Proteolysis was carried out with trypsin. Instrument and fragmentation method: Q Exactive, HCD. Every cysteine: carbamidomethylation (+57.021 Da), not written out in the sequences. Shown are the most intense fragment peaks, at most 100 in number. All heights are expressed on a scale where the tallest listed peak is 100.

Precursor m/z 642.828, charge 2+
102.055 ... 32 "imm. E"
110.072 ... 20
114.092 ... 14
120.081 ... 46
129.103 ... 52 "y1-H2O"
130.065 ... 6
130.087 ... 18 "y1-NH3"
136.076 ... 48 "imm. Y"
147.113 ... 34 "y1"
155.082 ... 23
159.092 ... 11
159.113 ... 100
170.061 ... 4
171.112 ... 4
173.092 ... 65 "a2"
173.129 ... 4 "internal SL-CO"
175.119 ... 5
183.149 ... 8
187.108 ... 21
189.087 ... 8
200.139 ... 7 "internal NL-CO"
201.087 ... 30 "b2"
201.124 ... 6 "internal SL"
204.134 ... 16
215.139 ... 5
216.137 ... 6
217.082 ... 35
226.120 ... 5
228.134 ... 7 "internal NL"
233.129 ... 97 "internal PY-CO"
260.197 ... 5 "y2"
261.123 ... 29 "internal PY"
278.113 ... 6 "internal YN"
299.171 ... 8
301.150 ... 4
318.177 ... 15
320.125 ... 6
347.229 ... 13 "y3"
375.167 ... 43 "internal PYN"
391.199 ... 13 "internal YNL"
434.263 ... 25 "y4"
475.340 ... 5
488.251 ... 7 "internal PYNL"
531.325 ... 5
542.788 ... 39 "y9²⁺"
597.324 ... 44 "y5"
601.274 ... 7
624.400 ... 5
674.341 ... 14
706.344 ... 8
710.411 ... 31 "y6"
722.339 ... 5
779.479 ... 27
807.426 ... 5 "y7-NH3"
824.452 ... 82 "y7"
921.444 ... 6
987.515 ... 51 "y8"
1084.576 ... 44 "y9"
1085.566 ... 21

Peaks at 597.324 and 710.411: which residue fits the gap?
They sit 113.087 apart, and that matches leucine or isoleucine (L/I) (residue mass 113.084).

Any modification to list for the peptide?
None.

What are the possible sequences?
1. AEPYNLYSSLK: high

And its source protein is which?
Phosphatidylinositol 3-kinase regulatory subunit gamma (PIK3R3, Q92569), residues 416 to 426; the same sequence is also encoded elsewhere (other genes: 1).

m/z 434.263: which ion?
The ion y4 accounts for m/z 434.263: the last 4 residues (SSLK), charge 1+.